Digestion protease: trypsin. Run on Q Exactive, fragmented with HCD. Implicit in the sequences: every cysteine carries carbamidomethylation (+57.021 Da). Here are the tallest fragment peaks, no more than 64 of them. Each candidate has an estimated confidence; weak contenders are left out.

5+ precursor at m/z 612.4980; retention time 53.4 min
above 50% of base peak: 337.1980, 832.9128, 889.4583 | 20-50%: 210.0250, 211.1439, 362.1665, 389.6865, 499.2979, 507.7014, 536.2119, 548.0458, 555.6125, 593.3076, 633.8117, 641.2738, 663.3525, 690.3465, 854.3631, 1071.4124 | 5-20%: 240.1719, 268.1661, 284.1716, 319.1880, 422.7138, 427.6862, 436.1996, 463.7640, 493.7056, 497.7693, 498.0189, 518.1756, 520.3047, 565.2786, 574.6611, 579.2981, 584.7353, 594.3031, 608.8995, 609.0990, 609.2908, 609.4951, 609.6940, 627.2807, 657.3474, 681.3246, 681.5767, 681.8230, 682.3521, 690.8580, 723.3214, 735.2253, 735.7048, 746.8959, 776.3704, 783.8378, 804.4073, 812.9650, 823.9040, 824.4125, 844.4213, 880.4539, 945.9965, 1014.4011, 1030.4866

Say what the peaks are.
y2 +HK 284.1716 | y5 +GTH 579.2981 | y7 +HQ 844.4213 | y7^2+ 422.7138 | y9 +AD 1030.4866 | y10^2+ +V 565.2786 | y11^2+ +H 633.8117 | y12^2+ +L 690.3465 | y13^2+ +I 746.8959 | y14^2+ +D 804.4073 | y15^2+ +G 832.9128 | y15^3+ 555.6125 | y16^2+ +L 889.4583 | y16^3+ 593.3076 | y17^2+ +I 945.9965 | y18^3+ +P 663.3525 | y19^3+ +G 682.3521 | y20^3+ +C 735.7048 | b3 +KAH 337.1980 | b6 +PCE 723.3214 | b6^2+ 362.1665 | b7 +M 854.3631 | b7^2+ 427.6862 | b8 +C 1014.4011 | b8^2+ 507.7014 | b9 +G 1071.4124 | b9^2+ 536.2119 | b10^2+ +P 584.7353 | b11^2+ +I 641.2738 | b14^2+ +LGD 783.8378 | y15-H2O^2+ 823.9040 | y15-NH3^2+ 824.4125 | y16-H2O^2+ 880.4539 | b3-H2O 319.1880 | p-H2O^5+ 608.8995 | p-NH3^5+ 609.0990 | internal PI 211.1439 | internal GPI 268.1661 | internal PCEM 518.1756 | internal PCEMCG 735.2253

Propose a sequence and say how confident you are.
  KAHPCEMCGPILGDILHVADHQGTHHK - 99%